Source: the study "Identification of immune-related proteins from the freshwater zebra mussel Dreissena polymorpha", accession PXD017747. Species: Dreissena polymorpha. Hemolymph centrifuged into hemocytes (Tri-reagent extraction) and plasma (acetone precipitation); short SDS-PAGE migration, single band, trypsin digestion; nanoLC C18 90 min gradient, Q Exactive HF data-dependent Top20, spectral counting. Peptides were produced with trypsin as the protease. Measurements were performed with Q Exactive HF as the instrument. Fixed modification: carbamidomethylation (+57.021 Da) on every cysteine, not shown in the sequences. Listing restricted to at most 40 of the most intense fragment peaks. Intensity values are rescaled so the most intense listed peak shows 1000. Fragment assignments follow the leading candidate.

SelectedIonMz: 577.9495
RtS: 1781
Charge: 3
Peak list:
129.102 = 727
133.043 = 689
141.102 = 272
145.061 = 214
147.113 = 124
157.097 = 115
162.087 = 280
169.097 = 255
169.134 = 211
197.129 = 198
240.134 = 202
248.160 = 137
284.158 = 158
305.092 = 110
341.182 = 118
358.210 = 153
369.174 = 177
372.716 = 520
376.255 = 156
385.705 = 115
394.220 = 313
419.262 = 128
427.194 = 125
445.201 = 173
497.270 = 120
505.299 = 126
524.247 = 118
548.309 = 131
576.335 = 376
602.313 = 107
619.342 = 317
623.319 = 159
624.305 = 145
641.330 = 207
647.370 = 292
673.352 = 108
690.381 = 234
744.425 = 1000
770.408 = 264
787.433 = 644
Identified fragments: 129.10 is a2 | 133.04 is immonium C(cam) | 787.43 is y7 | 619.34 is y5 | 394.22 is y7++ | 141.10 is internal PA-CO | 770.41 is y7-NH3 | 169.10 is internal PA | 690.38 is y6 | 145.06 is internal GS | 169.13 is internal PV-CO | 641.33 is b7 | 240.13 is internal PAA | 197.13 is internal PV | 445.20 is b5 | 623.32 is b7-H2O | 624.31 is b7-NH3 | 248.16 is y2 | 548.31 is y4 | 419.26 is y3 | 427.19 is b5-H2O | 147.11 is y1 | 341.18 is internal PVSG | 524.25 is b6-H2O | 157.10 is b2 | 385.71 is y7-NH3++ | 305.09 is internal SGC | 673.35 is y6-NH3 | 602.31 is y5-NH3
First choice: VGSNSPVSGCPAAEK[Carbamyl]TK, probable, 90%
Calculated monoisotopic mass: 1730.8257 Da
Matched intensity: 66%
Backbone bonds with an ion: 10 of 16
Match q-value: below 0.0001
Protein's organism: Dreissena polymorpha